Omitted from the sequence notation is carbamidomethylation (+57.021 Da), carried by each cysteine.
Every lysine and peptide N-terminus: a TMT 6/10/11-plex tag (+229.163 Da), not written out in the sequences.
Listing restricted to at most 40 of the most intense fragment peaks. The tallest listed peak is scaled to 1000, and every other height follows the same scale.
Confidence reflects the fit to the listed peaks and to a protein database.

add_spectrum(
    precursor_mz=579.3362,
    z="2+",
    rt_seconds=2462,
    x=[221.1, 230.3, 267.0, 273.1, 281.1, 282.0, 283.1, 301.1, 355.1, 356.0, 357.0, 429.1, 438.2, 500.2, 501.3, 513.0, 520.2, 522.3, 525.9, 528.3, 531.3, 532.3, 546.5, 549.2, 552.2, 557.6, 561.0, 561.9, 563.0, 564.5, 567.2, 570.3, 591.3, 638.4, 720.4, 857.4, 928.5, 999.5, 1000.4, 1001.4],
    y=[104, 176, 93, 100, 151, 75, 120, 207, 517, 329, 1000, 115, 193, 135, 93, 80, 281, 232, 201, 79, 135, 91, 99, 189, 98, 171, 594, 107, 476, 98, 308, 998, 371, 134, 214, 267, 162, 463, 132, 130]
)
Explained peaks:
y3 +SGK 520.2
y4 +A 591.3
y5 +E 720.4
y6 +H 857.4
y6(2+) 429.1
b1 +A 301.1
b2 +H 438.2
b3 +E 567.2
b3-18 549.2
a1 273.1
precursor-18(2+) 570.3
Suggested sequence: AHEASGK (confidence 95%)
PTMs: only the fixed ones
Formula: C44[13C]8H86N12[15N]2O15
Calculated monoisotopic mass: 1156.6606 Da
Matched intensity: 34%
Bond coverage: 4 of 6
From protein: Argininosuccinate lyase (Asl, P20673)
Protein positions: 387-393
Neutral mass: 1156.658 Da
Cleavage: one end was not made by the enzyme

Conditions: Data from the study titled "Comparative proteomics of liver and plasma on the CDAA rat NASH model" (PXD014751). The sample was sourced from Rattus norvegicus. The sample: strain: Han Wistar (RjHan:WI); time: 12 weeks on diet; diet: CDAA and CSAA animals mixed in one TMT plex. Digestion protease: trypsin. Fragment spectra were generated by CID and measured on Orbitrap Fusion Lumos. Fragment m/z values are accurate only to about 0.5.